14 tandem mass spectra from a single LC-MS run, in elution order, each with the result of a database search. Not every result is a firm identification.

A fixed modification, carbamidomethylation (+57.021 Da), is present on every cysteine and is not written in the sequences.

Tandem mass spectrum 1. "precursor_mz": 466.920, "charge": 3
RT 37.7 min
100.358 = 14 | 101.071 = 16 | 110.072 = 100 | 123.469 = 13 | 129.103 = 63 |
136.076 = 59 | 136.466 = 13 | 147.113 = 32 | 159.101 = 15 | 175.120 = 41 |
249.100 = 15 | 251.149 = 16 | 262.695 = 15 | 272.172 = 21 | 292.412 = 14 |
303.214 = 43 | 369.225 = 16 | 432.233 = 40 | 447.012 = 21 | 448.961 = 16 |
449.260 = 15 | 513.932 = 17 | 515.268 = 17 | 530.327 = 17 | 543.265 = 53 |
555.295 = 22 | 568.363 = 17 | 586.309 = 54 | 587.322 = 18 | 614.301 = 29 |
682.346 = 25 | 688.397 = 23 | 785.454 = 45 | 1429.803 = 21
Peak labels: 147.113: y1+ +K, 530.327: y6+, 688.397: y8+ +SA, 785.454: y9+ +P, 543.265: b6+, 614.301: b7+ +A, 129.103: y1-H2O+, 515.268: a6+, 586.309: a7+, 101.071: imm. Q
Potential peptides: {"RGSGGQAPSAAAAGLK": "90%"}
Monoisotopic mass: 1397.7375 Da | Cleavages seen: 5 of 15 | Neutral mass: 1397.738 Da

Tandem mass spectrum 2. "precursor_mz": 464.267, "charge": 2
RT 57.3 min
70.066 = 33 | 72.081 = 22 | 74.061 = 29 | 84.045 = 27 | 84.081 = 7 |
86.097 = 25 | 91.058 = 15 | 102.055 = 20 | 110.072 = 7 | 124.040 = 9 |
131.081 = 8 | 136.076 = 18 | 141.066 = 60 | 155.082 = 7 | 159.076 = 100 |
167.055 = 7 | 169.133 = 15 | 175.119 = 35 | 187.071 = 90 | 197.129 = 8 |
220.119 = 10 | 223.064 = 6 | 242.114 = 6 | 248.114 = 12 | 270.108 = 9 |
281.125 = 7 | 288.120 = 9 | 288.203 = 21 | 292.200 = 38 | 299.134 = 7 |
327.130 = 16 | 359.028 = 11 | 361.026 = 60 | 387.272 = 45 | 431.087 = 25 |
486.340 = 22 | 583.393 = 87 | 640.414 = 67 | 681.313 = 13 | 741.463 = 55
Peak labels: 175.119: y1+ +R, 288.203: y2+ +L, 387.272: y3+ +V, 486.340: y4+ +V, 583.393: y5+ +P, 292.200: y5++, 640.414: y6+ +G, 741.463: y7+ +T, 187.071: b2+ +GE, 288.120: b3+ +T, 270.108: b3-H2O+, 327.130: b4-H2O+, 159.076: a2+, 155.082: int. GP, 169.133: int. PV-CO, 197.129: int. PV, 70.066: imm. P, 72.081: imm. V, 74.061: imm. T, 84.045: imm. E-H2O, 86.097: imm. L/I, 102.055: imm. E
Potential peptides: {"GETGPVVLR": "99%"}
Monoisotopic mass: 926.5185 Da | Cleavages seen: 7 of 8 | Neutral mass: 926.519 Da

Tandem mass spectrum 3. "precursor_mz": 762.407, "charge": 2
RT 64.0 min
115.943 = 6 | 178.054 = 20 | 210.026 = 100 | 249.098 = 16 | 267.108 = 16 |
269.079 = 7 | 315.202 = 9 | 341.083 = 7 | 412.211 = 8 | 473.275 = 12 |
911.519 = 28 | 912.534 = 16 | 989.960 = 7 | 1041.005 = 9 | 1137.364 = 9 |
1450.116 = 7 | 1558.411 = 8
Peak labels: 473.275: y5+, 267.108: b2+ +EH, 249.098: b2-H2O+
Potential peptides: {"EHKLDLTDVPATGK": "60%"}
Neutral mass: 1522.799 Da

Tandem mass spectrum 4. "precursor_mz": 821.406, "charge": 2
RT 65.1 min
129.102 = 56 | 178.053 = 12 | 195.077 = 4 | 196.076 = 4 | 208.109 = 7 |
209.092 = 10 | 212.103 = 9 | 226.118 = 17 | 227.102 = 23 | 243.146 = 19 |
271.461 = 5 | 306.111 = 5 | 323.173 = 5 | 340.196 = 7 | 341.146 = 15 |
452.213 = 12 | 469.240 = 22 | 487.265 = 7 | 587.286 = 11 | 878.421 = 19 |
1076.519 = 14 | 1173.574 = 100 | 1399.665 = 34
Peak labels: 487.265: y4+, 878.421: y7+ +PYM, 1076.519: y9+ +PT, 1173.574: y10+ +P, 587.286: y10++, 1399.665: y12+ +PE, 243.146: b2+ +KN, 340.196: b3+ +P, 469.240: b4+ +E, 226.118: b2-NH3+, 323.173: b3-NH3+, 452.213: b4-NH3+, 209.092: int. PE-H2O, 212.103: int. NP, 227.102: int. PE, 341.146: int. NPE
Potential peptides: {"KNPEPPTPYMPSQR": "90%"}
Monoisotopic mass: 1640.7981 Da | Cleavages seen: 6 of 13 | Neutral mass: 1640.797 Da

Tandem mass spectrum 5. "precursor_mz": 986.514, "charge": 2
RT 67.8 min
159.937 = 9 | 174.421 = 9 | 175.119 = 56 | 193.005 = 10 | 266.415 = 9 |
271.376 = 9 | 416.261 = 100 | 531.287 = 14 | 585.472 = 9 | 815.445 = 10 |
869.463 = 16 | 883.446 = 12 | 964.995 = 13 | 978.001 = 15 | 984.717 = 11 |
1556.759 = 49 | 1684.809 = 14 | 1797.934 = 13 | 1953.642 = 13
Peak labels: 175.119: y1+ +R, 416.261: y3+ +QL, 531.287: y4+ +D, 815.445: y6+ +QR, 1556.759: b15+, 1684.809: b16+ +Q, 1797.934: b17+ +L, 869.463: y7-NH3+, 978.001: precursor-NH3++
Potential peptides: {"LTNGSLTAEQAAQRDQLR": "90%"}
Monoisotopic mass: 1971.0134 Da | Cleavages seen: 5 of 17 | Neutral mass: 1971.013 Da

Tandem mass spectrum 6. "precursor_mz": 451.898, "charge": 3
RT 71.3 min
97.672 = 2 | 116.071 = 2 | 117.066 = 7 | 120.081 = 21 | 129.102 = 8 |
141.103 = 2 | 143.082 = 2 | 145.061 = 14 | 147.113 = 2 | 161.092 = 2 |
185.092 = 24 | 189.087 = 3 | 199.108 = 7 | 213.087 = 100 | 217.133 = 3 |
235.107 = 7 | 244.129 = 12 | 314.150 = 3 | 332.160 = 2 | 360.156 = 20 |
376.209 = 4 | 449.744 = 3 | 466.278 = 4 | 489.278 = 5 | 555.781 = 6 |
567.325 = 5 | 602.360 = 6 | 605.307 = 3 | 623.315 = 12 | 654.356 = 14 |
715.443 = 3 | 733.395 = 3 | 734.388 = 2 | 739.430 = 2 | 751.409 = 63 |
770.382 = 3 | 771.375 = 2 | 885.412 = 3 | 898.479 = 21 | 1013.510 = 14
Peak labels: 147.113: y1+ +K, 466.278: y3+ +YR, 567.325: y4+ +T, 654.356: y5+ +S, 751.409: y6+ +P, 376.209: y6++, 898.479: y7+ +F, 449.744: y7++, 1013.510: y8+ +D, 555.781: y9++ +P, 145.061: b2+ +SG, 244.129: b3+ +V, 129.102: y1-H2O+, 733.395: y6-H2O+, 734.388: y6-NH3+, 117.066: a2+, 161.092: int. ST-CO, 185.092: int. PS, 189.087: int. ST, 213.087: int. PD, 314.150: int. FPS-H2O, 332.160: int. FPS, 360.156: int. PDF, 605.307: int. PSTYR, 120.081: imm. F
Potential peptides: {"SGVPDFPSTYRK": "99%"}
Monoisotopic mass: 1352.6725 Da | Cleavages seen: 9 of 11 | Neutral mass: 1352.672 Da

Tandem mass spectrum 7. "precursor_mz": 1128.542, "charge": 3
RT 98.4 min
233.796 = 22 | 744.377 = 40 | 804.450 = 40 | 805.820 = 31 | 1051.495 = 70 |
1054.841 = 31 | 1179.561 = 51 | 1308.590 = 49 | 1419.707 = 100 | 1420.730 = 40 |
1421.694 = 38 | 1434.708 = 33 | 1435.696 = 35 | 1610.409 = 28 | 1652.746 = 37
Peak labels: 744.377: y7+, 1051.495: y10+ +GSY, 1179.561: y12+ +GA, 1308.590: y13+ +E, 1421.694: y14+ +L, 1652.746: y17+ +GSS, 804.450: b7+, 1435.696: b14+
Potential peptides: {"AQAYLTRPSASAAM[Oxidation]PGAAGSSLEGAGSYGGAQQQR": "60%"}
Neutral mass: 3382.604 Da

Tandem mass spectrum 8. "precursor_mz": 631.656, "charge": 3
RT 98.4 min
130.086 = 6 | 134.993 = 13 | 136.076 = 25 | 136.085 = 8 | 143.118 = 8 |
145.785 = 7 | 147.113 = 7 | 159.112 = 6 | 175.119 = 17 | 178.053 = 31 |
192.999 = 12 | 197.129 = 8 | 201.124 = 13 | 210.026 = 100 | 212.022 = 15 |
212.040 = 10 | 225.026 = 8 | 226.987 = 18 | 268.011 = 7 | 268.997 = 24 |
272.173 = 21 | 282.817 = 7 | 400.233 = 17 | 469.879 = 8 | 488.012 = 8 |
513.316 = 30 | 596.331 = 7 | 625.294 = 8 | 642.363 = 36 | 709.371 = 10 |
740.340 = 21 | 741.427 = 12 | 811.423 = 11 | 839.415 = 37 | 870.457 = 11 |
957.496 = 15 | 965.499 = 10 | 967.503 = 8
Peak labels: 175.119: y1+ +R, 272.173: y2+ +P, 400.233: y3+ +Q, 513.316: y4+ +L, 642.363: y5+ +E, 741.427: y6+ +V, 870.457: y7+ +E, 957.496: y8+ +S, 740.340: b6+, 839.415: b7+ +V, 197.129: b2-H2O+
Potential peptides: {"LTCHLDVPSEVELQPR": "99%"}
Monoisotopic mass: 1891.9462 Da | Cleavages seen: 10 of 15 | Neutral mass: 1891.946 Da

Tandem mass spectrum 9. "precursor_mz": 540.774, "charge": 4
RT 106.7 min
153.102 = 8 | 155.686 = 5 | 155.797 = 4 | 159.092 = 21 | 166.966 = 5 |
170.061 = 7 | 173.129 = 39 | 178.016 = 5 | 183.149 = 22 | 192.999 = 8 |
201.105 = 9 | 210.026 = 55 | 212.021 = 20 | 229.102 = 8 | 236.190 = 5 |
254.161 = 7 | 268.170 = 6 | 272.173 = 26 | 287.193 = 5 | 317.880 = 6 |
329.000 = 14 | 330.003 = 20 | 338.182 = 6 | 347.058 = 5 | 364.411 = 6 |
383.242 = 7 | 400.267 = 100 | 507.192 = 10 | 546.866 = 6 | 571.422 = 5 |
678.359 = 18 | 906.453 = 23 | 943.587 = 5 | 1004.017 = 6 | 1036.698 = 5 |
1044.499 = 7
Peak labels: 400.267: y3+ +PRK, 678.359: y5+ +YD, 906.453: y7+ +PM, 338.182: b3+ +SLH, 1044.499: b8+, 383.242: y3-NH3+, 173.129: a2+, 201.105: int. PM-CO, 229.102: int. PM, 254.161: int. PR, 507.192: int. PMYD, 159.092: imm. W
Potential peptides: {"SLHKYNWDPLPMYDPRK": "90%"}
Monoisotopic mass: 2159.0622 Da | Cleavages seen: 5 of 16 | Neutral mass: 2159.067 Da

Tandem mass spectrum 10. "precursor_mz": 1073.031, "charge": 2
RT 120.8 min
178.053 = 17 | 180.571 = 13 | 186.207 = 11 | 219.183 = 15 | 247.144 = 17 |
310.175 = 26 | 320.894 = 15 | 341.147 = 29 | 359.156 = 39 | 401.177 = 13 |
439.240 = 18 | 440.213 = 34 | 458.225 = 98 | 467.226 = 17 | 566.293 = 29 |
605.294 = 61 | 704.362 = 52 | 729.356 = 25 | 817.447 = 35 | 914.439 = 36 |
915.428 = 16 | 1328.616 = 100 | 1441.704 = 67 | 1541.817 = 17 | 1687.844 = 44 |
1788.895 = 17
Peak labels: 310.175: y2+ +YK, 566.293: y5+ +QGA, 729.356: y6+ +Y, 914.439: y8+ +GQ, 1328.616: y12+, 1441.704: y13+ +I, 1687.844: y15+ +FV, 359.156: b3+ +DDK, 458.225: b4+ +V, 605.294: b5+ +F, 704.362: b6+ +V, 817.447: b7+ +I, 341.147: b3-H2O+, 440.213: b4-H2O+, 247.144: int. VF
Potential peptides: {"DDKVFVIGEEVGQYQGAYK": "99%"}
Monoisotopic mass: 2144.0426 Da | Cleavages seen: 9 of 18 | Neutral mass: 2144.047 Da

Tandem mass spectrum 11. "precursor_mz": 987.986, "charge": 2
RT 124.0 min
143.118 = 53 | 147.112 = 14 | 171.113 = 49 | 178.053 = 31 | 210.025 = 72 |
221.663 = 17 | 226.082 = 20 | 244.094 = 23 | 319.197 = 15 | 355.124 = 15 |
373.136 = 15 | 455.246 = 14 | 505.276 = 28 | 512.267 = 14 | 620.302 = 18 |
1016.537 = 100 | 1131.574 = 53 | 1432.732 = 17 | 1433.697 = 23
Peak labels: 147.112: y1+ +K, 319.197: y3+ +TA, 505.276: y4+ +W, 620.302: y5+ +D, 1016.537: y9+, 1131.574: y10+ +D, 1432.732: y13+ +STL, 171.113: b2+ +AV, 143.118: a2+, 226.082: int. EN-H2O, 244.094: int. EN, 355.124: int. ENE-H2O, 373.136: int. ENE, 512.267: int. PSLVD
Potential peptides: {"AVENESTLDPSLVDWTAK": "90%"}
Monoisotopic mass: 1973.9582 Da | Cleavages seen: 8 of 17 | Neutral mass: 1973.957 Da

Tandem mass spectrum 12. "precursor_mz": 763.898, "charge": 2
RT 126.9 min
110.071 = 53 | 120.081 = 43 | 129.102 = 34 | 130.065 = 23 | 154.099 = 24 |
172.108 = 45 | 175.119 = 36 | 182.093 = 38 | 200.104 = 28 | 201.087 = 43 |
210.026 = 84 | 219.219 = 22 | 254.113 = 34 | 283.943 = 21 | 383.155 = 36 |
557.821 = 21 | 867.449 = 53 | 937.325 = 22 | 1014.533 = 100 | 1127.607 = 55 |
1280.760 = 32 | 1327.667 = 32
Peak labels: 175.119: y1+ +R, 867.449: y7+, 1014.533: y8+ +F, 1127.607: y9+ +I, 1327.667: y11+ +AE, 200.104: b2+ +QA, 182.093: b2-H2O+, 254.113: b3-NH3+, 383.155: b4-NH3+, 172.108: a2+, 201.087: int. AE, 120.081: imm. F
Potential peptides: {"QAAEIFTSYVLER": "90%"}
Monoisotopic mass: 1525.7777 Da | Cleavages seen: 5 of 12 | Neutral mass: 1525.781 Da

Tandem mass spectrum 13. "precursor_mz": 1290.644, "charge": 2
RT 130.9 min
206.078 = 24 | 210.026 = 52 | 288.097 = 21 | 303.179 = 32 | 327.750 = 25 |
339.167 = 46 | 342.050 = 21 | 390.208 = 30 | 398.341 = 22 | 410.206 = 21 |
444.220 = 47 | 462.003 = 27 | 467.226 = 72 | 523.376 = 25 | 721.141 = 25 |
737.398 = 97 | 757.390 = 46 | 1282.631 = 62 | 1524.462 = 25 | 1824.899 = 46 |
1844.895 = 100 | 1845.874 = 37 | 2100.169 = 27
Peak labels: 303.179: y2+ +QR, 390.208: y3+ +S, 737.398: y6+ +TFV, 444.220: b4+, 757.390: b7+ +AIE
Potential peptides: {"SRAEAIEAEMKQLAAEDTFVSQR": "60%"}
Neutral mass: 2579.273 Da

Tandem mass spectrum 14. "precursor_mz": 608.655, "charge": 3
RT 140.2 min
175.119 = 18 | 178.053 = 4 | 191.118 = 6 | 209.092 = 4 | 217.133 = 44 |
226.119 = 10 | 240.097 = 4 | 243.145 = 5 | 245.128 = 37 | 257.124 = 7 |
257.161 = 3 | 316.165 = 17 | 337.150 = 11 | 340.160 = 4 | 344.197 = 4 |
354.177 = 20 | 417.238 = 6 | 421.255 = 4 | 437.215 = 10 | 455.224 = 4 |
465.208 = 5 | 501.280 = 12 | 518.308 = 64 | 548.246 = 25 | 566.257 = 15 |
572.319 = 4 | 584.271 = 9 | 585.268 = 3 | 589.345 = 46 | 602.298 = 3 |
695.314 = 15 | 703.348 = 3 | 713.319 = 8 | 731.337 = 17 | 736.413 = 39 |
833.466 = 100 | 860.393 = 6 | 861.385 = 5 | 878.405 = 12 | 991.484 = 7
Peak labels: 175.119: y1+ +R, 421.255: y3+ +FV, 518.308: y4+ +P, 589.345: y5+ +A, 736.413: y6+ +F, 833.466: y7+ +P, 417.238: y7++, 584.271: b5+, 731.337: b6+ +F, 878.405: b7+ +F, 991.484: b8+ +L, 257.161: y2-NH3+, 501.280: y4-NH3+, 572.319: y5-NH3+, 209.092: b2-H2O+, 337.150: b3-H2O+, 465.208: b4-H2O+, 566.257: b5-H2O+, 713.319: b6-H2O+, 860.393: b7-H2O+, 861.385: b7-NH3+, 217.133: int. PF-CO, 226.119: int. PQ, 245.128: int. PF, 257.124: int. QQ, 316.165: int. PFA, 344.197: int. PFV, 354.177: int. PQQ, 455.224: int. PQQT
Potential peptides: {"EPQQTFFLPFAPFVR": "99%"}
Monoisotopic mass: 1822.9406 Da | Cleavages seen: 9 of 14 | Neutral mass: 1822.943 Da

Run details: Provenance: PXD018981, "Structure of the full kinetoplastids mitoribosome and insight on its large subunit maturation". The study covers Leishmania tarentolae and Trypanosoma cruzi cruzi. Proteolysis: trypsin. Instrument: Q Exactive.